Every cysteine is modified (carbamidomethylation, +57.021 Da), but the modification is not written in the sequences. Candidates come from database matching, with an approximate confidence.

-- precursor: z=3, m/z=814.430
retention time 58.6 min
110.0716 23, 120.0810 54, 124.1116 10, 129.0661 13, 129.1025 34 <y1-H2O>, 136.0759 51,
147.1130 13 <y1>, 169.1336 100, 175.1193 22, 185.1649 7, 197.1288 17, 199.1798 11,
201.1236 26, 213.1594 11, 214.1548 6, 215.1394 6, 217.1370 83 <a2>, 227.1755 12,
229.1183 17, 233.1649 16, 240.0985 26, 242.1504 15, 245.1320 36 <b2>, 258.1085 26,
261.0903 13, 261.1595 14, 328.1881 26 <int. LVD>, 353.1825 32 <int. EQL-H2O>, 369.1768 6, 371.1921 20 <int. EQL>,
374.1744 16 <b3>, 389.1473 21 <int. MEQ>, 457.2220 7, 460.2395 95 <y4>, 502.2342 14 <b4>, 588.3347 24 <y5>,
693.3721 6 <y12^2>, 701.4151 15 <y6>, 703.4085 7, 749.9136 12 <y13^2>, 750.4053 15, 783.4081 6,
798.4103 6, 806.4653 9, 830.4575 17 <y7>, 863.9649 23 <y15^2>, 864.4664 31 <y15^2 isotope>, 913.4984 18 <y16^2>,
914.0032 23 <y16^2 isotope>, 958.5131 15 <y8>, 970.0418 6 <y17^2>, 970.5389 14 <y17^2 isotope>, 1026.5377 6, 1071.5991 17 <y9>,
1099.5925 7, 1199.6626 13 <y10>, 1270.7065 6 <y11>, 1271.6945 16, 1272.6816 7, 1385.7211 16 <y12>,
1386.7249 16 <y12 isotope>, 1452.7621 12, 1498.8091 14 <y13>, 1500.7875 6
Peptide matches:
1. LMEQLVDILDAQLQELKPSEK at M+1 (80%)
2. LMEQ(+0.98)LVDILDAQLQELKPSEK (10%)
The 1 Da shift has two readings: isotope or deamidation.
Organism: Homo sapiens

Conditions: Source organism: Homo sapiens. Enzyme: trypsin. Fragmentation by HCD.